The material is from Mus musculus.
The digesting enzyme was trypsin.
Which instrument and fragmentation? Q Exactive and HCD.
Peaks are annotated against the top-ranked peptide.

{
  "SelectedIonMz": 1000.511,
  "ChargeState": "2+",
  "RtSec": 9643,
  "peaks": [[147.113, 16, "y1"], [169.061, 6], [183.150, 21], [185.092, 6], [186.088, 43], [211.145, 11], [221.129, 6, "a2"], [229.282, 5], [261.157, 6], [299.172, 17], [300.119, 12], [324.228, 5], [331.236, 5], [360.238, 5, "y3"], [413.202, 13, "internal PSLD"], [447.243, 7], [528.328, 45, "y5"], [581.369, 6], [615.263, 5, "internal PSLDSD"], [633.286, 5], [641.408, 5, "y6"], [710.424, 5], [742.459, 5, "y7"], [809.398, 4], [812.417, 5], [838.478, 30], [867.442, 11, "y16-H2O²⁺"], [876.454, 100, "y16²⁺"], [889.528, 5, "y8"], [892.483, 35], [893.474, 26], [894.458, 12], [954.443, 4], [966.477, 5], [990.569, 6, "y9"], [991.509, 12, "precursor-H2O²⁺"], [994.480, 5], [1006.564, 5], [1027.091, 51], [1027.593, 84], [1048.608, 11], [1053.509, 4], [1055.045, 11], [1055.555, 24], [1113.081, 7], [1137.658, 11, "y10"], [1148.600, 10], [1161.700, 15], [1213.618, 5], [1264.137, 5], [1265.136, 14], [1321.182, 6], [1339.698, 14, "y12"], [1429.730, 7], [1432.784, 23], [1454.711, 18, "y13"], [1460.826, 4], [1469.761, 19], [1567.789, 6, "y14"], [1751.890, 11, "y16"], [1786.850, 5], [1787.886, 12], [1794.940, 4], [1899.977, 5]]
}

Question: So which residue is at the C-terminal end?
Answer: Lysine (K).

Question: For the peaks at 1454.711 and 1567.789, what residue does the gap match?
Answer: Gap of 113.078 observed, consistent with residue mass 113.084 for leucine or isoleucine (L/I).

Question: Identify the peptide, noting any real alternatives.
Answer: FTPSLDSDFTFTLPAGRK, probability 99%

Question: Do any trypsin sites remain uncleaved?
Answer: 1 in total, after R17.

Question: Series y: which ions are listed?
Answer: y1, y3, y5, y6, y7, y8, y9, y10, y12, y13, y14 and y16.

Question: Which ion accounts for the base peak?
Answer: The annotation at m/z 876.454 is y16²⁺, which stands for the last 16 residues (PSLDSDFTFTLPAGRK), charge 2+.